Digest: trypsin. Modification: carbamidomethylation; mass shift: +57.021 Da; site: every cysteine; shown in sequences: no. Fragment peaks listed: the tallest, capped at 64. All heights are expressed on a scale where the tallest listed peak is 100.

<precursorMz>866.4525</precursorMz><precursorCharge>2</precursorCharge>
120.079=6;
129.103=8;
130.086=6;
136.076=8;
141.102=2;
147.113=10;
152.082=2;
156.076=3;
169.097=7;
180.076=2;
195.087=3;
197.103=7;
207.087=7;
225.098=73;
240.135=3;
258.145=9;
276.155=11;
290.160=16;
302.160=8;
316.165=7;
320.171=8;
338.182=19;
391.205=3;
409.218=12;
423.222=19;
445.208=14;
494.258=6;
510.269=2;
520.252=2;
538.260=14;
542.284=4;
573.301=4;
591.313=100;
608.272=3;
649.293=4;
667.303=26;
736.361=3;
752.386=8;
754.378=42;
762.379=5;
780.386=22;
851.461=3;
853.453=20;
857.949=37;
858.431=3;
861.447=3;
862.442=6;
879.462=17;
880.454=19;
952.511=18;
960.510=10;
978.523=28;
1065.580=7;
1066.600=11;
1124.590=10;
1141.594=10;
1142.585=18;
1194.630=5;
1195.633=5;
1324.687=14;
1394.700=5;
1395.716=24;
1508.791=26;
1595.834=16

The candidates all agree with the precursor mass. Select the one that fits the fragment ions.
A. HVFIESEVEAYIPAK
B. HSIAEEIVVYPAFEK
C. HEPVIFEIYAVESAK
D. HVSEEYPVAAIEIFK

Best fit: B

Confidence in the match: secure, 99%
Ions assigned:
y5 591.313
b2 225.098
y6 754.378
p-NH3^2 857.949
b9 978.523
b6 667.303
b7 780.386
y7 853.453
y3 423.222
b3 338.182
y8 952.511
b8 879.462
internal PAFE 445.208
b5 538.260
b4 409.218
y2 276.155
b9-H2O 960.510
y1 147.113
b10 1141.594
y2-H2O 258.145
y1-H2O 129.103
b3-H2O 320.171
imm(Y) 136.076
y9 1065.580
internal PA 169.097
a2 197.103
internal PAF 316.165
b2-H2O 207.087
y4 494.258
y1-NH3 130.086
imm(F) 120.079
y10+i 1195.633
b7-H2O 762.379
y12 1394.700
y10 1194.630
b6-H2O 649.293
y5-H2O 573.301
a8 851.461
y6-H2O 736.361
b8-H2O 861.447
b4-H2O 391.205
internal PA-CO 141.102
b5-H2O 520.252
a5 510.269